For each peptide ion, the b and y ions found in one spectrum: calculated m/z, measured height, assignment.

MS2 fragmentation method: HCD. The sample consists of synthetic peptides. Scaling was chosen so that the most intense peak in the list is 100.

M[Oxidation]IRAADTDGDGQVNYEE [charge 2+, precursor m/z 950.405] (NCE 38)
BEGIN PEAKS
148.060;22 (y1)
261.127;11 (b2)
277.103;18 (y2)
417.228;21 (b3)
440.166;11 (y3)
445.705;22 (b8^2+)
474.216;15 (b9^2+)
488.265;10 (b4)
531.730;39 (b10^2+)
559.302;32 (b5)
560.240;15 (b11^2+)
624.270;6 (b12^2+)
673.804;8 (b13^2+)
674.329;100 (b6)
775.377;36 (b7)
890.404;86 (b8)
947.425;42 (b9)
1062.452;65 (b10)
1119.474;36 (b11)
1247.532;64 (b12)
1346.600;14 (b13)
1460.643;8 (b14)
END PEAKS

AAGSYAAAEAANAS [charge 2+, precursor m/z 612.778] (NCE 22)
BEGIN PEAKS
106.050;24 (y1)
143.081;40 (b2)
177.087;85 (y2)
200.103;13 (b3)
287.135;36 (b4)
291.130;40 (y3)
362.167;25 (y4)
433.204;44 (y5)
450.198;53 (b5)
521.235;78 (b6)
562.247;44 (y6)
592.273;93 (b7)
633.284;51 (y7)
663.310;60 (b8)
704.321;25 (y8)
775.358;22 (y9)
792.352;67 (b9)
863.389;71 (b10)
934.427;78 (b11)
938.421;9 (y10)
1048.469;100 (b12)
1119.506;13 (b13)
END PEAKS

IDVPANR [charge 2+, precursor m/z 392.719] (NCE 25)
BEGIN PEAKS
175.119;2 (y1)
229.118;35 (b2)
278.664;6 (y5^2+)
328.187;4 (b3)
360.199;5 (y3)
457.252;100 (y4)
556.320;26 (y5)
671.347;23 (y6)
END PEAKS

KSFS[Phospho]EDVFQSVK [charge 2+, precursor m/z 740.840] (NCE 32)
BEGIN PEAKS
147.113;100 (y1)
216.134;32 (b2)
246.181;40 (y2)
333.213;51 (y3)
461.272;34 (y4)
608.340;57 (y5)
707.409;38 (y6)
822.436;45 (y7)
873.339;28 (b7)
951.478;40 (y8)
END PEAKS

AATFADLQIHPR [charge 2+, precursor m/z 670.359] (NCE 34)
BEGIN PEAKS
143.081;25 (b2)
175.119;18 (y1)
244.129;44 (b3)
272.172;100 (y2)
382.232;4 (y6^2+)
391.198;9 (b4)
409.231;59 (y3)
439.746;4 (y7^2+)
462.235;4 (b5)
475.264;9 (y8^2+)
522.315;35 (y4)
548.799;11 (y9^2+)
577.262;6 (b6)
599.322;10 (y10^2+)
634.841;2 (y11^2+)
650.373;43 (y5)
690.346;5 (b7)
763.457;50 (y6)
818.404;3 (b8)
878.484;67 (y7)
931.488;3 (b9)
949.521;81 (y8)
1068.547;2 (b10)
1096.590;33 (y9)
1197.637;11 (y10)
END PEAKS

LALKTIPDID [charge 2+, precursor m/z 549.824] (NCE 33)
BEGIN PEAKS
134.045;22 (y1)
185.128;45 (b2)
247.129;31 (y2)
298.213;12 (b3)
362.156;2 (y3)
426.307;17 (b4)
426.763;5 (b8^2+)
459.209;49 (y4)
527.355;34 (b5)
572.293;3 (y5)
640.439;67 (b6)
737.492;3 (b7)
801.435;7 (y7)
852.519;100 (b8)
914.519;12 (y8)
965.603;2 (b9)
985.556;4 (y9)
END PEAKS

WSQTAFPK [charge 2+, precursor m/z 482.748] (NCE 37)
BEGIN PEAKS
147.113;21 (y1)
244.166;100 (y2)
274.119;9 (b2)
391.234;17 (y3)
462.271;6 (y4)
563.319;12 (y5)
691.377;5 (y6)
778.409;17 (y7)
END PEAKS

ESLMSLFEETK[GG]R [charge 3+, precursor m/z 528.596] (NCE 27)
BEGIN PEAKS
175.119;8 (y1)
217.082;9 (b2)
259.656;2 (y3^2+)
324.177;3 (y4^2+)
330.166;5 (b3)
388.698;9 (y5^2+)
417.257;13 (y2)
461.206;4 (b4)
462.233;83 (y6^2+)
518.305;34 (y3)
518.775;30 (y7^2+)
548.238;3 (b5)
562.291;100 (y8^2+)
627.811;74 (y9^2+)
647.347;76 (y4)
661.323;7 (b6)
684.353;18 (y10^2+)
727.869;4 (y11^2+)
776.390;89 (y5)
923.458;74 (y6)
1036.542;7 (y7)
1123.574;9 (y8)
END PEAKS

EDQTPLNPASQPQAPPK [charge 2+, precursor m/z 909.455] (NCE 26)
BEGIN PEAKS
244.166;4 (y2)
341.218;51 (y3)
373.135;10 (b3)
412.255;5 (y4)
474.183;23 (b4)
567.799;3 (y11^2+)
571.236;2 (b5)
637.367;30 (y6)
672.867;56 (y13^2+)
684.320;5 (b6)
723.391;13 (y14^2+)
765.425;5 (y7)
787.420;4 (y15^2+)
798.363;15 (b7)
852.457;10 (y8)
923.495;4 (y9)
966.453;2 (b9)
1020.547;100 (y10)
1053.485;1 (b10)
1134.590;20 (y11)
1181.543;5 (b11)
1247.674;4 (y12)
1344.727;59 (y13)
1445.775;5 (y14)
1477.692;11 (b14)
END PEAKS